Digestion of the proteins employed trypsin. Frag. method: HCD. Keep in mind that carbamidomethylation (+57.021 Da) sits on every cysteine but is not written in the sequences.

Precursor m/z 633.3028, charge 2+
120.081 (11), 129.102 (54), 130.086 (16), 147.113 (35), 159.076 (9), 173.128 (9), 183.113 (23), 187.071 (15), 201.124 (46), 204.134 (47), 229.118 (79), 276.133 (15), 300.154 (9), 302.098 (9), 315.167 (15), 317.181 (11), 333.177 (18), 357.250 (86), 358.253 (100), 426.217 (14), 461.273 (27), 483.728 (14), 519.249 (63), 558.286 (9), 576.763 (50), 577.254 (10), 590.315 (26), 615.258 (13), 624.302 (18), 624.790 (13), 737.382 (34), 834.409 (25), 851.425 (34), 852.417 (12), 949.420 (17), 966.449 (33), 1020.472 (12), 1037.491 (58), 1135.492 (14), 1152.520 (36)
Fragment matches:
* 147.11 = y1
* 204.13 = y2
* 333.18 = y3
* 461.27 = y4
* 590.32 = y5
* 737.38 = y6
* 851.43 = y7
* 426.22 = y7^2
* 966.45 = y8
* 483.73 = y8^2
* 1037.49 = y9
* 519.25 = y9^2
* 1152.52 = y10
* 576.76 = y10^2
* 229.12 = b2
* 300.15 = b3
* 129.10 = y1-H2O
* 130.09 = y1-NH3
* 315.17 = y3-H2O
* 949.42 = y8-NH3
* 1020.47 = y9-NH3
* 1135.49 = y10-NH3
* 201.12 = a2
* 624.30 = p-H2O^2
* 624.79 = p-NH3^2
* 159.08 = int. DA-CO
* 187.07 = int. DA
* 302.10 = int. DAD
* 120.08 = imm(F)
Top hit: LDADNFEKEGK
Estimated probability: 0.99
Backbone bonds with an ion: 10 of 10
Measured neutral mass: 1264.591 Da
Order not shown by the fragments: none